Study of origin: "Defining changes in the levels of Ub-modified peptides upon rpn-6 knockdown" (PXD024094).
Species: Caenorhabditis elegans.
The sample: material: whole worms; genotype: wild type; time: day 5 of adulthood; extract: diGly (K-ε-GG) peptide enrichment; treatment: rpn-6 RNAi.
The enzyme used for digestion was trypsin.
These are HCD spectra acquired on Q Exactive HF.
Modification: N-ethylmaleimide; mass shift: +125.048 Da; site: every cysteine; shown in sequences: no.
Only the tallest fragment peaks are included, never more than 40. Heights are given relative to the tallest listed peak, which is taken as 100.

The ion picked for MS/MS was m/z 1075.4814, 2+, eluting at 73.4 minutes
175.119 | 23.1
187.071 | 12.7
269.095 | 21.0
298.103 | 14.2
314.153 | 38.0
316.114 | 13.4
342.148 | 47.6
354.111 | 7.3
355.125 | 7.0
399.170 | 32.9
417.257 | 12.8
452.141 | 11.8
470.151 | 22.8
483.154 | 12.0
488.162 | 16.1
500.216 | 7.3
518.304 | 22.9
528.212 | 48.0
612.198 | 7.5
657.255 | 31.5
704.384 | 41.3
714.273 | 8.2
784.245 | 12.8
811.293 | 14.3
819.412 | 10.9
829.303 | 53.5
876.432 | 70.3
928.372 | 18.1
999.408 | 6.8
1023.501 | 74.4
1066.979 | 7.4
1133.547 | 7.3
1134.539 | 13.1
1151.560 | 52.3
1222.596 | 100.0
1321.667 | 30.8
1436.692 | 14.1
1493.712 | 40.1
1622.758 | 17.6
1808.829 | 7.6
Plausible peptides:
1. CIGEEGDVAQFGDWTK[GG]R	secure, 99%
Mods: a diglycine remnant of ubiquitin on K16; Bond coverage: 15 of 16; Protein's organism: Caenorhabditis elegans; Order not fixed by the main ion series: C1-I2
Annotation:
175.12 → y1
187.07 → internal GE
298.10 → internal GEE-H2O
314.15 → a2
316.11 → internal GEE
342.15 → b2
399.17 → b3
417.26 → y2
500.22 → a4
518.30 → y3
528.21 → b4
657.26 → b5
704.38 → y4
714.27 → b6
811.29 → b7-H2O
819.41 → y5
829.30 → b7
876.43 → y6
928.37 → b8
999.41 → b9
1023.50 → y7
1066.98 → p-NH3²⁺
1133.55 → y8-H2O
1134.54 → y8-NH3
1151.56 → y8
1222.60 → y9
1321.67 → y10
1436.69 → y11
1493.71 → y12
1622.76 → y13
1808.83 → y15